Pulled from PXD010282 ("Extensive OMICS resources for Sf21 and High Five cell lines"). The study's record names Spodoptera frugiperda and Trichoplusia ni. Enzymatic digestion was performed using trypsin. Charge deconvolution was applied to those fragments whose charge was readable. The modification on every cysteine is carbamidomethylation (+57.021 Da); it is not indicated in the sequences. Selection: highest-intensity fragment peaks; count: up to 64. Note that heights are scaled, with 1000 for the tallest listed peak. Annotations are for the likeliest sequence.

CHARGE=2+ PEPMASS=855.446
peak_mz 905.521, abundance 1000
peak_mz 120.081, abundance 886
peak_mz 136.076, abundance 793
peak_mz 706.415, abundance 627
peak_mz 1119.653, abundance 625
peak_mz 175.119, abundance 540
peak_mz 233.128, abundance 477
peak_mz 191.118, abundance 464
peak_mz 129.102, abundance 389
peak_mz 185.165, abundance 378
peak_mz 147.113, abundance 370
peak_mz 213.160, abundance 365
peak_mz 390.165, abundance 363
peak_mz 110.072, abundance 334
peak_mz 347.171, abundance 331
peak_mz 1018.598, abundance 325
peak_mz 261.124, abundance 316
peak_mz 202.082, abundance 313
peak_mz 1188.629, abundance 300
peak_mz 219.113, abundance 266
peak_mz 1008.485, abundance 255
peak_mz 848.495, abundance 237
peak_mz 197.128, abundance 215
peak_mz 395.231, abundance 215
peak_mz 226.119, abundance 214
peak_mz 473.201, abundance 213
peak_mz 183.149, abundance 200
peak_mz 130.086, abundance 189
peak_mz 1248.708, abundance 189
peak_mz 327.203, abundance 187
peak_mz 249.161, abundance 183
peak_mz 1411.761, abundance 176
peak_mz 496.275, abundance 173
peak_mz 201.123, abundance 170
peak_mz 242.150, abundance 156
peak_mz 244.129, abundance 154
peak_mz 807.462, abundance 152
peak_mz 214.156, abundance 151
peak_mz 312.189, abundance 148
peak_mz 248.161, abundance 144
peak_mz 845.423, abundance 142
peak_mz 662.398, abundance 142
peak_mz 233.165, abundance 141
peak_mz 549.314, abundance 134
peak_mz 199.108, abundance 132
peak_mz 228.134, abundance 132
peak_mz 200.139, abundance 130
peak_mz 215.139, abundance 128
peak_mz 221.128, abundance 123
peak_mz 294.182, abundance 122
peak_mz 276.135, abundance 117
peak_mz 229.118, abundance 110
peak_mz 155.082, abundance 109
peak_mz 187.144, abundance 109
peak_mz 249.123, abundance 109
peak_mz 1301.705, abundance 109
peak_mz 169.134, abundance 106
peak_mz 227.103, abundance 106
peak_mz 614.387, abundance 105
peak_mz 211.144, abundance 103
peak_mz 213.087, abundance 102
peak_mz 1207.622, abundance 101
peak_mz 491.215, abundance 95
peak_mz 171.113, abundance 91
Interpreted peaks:
| m/z | ion |
|---|---|
| 175.119 | y1 +R |
| 549.314 | y4 +FLN |
| 662.398 | y5 +I |
| 848.495 | y7 +SV |
| 905.521 | y8 +G |
| 1018.598 | y9 +I |
| 1119.653 | y10 +T |
| 1411.761 | y12 +YE |
| 202.082 | b2 +SN |
| 226.119 | int(GSV-H2O) |
| 244.129 | int(GSV) |
| 390.165 | int(PYE) |
| 491.215 | int(PYET) |
| 120.081 | Imm-F |
| 136.076 | Imm-Y |
Putative peptide: SNPYETIGSVIFLNR
ID confidence: high, 99%
Theoretical neutral mass: 1708.8784 Da | Share of listed intensity explained: 38% | Backbone bonds with an ion: 9 of 14 | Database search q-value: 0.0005 | Observed mass: 1708.877 Da